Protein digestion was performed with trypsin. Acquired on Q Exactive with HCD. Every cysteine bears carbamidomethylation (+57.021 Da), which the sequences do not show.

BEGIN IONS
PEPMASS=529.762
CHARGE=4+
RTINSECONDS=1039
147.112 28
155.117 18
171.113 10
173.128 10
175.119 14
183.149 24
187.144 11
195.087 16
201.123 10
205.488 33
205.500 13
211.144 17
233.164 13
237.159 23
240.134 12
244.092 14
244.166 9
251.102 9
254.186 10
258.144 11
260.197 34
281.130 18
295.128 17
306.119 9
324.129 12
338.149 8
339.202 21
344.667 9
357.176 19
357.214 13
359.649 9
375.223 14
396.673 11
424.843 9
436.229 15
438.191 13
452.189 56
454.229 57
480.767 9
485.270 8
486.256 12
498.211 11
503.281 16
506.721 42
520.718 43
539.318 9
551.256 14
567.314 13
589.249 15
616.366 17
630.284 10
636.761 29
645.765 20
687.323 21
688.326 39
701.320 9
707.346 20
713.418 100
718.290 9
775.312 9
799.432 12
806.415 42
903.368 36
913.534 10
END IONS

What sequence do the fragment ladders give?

Precursor neutral mass is 2115.019 Da (m/z 529.762, charge state 4+).

y-ion series, C-terminus onward, starting at 19.018 (water plus a proton):
y1 147.112: +128.094 = K
y2 260.197: +113.085 = L/I
y3 375.223: +115.026 = D
y4 503.281: +128.058 = Q
y5 616.366: +113.085 = L/I
y6 713.418: +97.052 = P
y8 913.534: +200.116 = a gap (could be L/I + S, or T + V, in either order)
Last y -> MH+ (whole peptide): 1202.49 = a gap, left open

For the b series, read from the N-terminus and start from a proton (1.007):
b2 195.087: +194.080 = a gap (could be G + H, in either order)
b3 324.129: +129.042 = E
b4 452.189: +128.060 = Q
b5 589.249: +137.060 = H
b6 718.290: +129.041 = E
b7 775.312: +57.022 = G
b8 903.368: +128.056 = Q

The complement of y 913.534 lies 300.13 from b 903.368: a gap (could be H + Y, or N + W, in either order)

Combined: <gap 194.080>EQHEGQ<gap 300.13><gap 200.116>PLQDLK. These steps give only the mass of each gap. Leu and Ile weigh the same, so both are written L.

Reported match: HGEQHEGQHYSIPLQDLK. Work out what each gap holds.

194.080 Da is HG, whose residues add up to 194.080.
300.13 Da is HY, whose residues add up to 300.122.
200.116 Da is SI, whose residues add up to 200.116.
Calculated mass 2115.013 Da; observed 2115.019 Da.

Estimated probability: 99%
Peaks accounted for: 147.112 is y1 | 260.197 is y2 | 375.223 is y3 | 503.281 is y4 | 616.366 is y5 | 713.418 is y6 | 357.214 is y6²⁺ | 913.534 is y8 | 195.087 is b2 | 324.129 is b3 | 452.189 is b4 | 589.249 is b5 | 295.128 is b5²⁺ | 718.290 is b6 | 359.649 is b6²⁺ | 775.312 is b7 | 903.368 is b8 | 520.718 is b9²⁺ | 645.765 is b11²⁺ | 485.270 is y4-H2O | 486.256 is y4-NH3 | 306.119 is b3-H2O | 636.761 is b11-H2O²⁺ | 173.128 is internal SI-CO | 183.149 is internal IP-CO | 201.123 is internal SI | 211.144 is internal IP | 244.092 is internal QD | 251.102 is internal YS | 339.202 is internal PLQ | 357.176 is internal LQD | 454.229 is internal PLQD | 567.314 is internal PLQDL